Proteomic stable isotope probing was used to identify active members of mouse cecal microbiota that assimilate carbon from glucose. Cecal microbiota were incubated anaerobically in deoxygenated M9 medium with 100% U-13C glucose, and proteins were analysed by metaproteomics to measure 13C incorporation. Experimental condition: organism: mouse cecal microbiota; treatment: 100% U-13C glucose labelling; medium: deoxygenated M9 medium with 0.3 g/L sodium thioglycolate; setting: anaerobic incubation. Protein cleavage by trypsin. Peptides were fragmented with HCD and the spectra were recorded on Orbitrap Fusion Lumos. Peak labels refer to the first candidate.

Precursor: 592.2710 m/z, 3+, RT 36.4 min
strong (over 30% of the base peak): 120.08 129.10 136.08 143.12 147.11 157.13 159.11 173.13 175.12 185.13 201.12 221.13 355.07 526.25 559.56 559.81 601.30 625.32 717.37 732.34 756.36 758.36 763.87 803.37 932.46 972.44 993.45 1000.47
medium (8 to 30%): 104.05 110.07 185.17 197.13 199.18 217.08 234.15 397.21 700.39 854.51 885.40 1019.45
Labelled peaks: 147.11 (y1 +K) | 234.15 (y2 +S) | 397.21 (y3 +Y) | 526.25 (y4 +E) | 625.32 (y5 +V) | 756.36 (y6 +M) | 885.40 (y7 +E) | 972.44 (y8 +S) | 601.30 (b5) | 732.34 (b6 +M) | 803.37 (b7 +A) | 1019.45 (b9 +SE) | 129.10 (y1-H2O) | 104.05 (immonium M) | 136.08 (immonium Y)
Matches:
1. IRDTDMASEMVEYSK (confident)
Modifications: none | Chemical formula: C73H119N19O28S2 | Theoretical neutral mass: 1773.7913 Da | Backbone bonds with an ion: 10 of 14 | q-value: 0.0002 | Observed mass: 1773.791 Da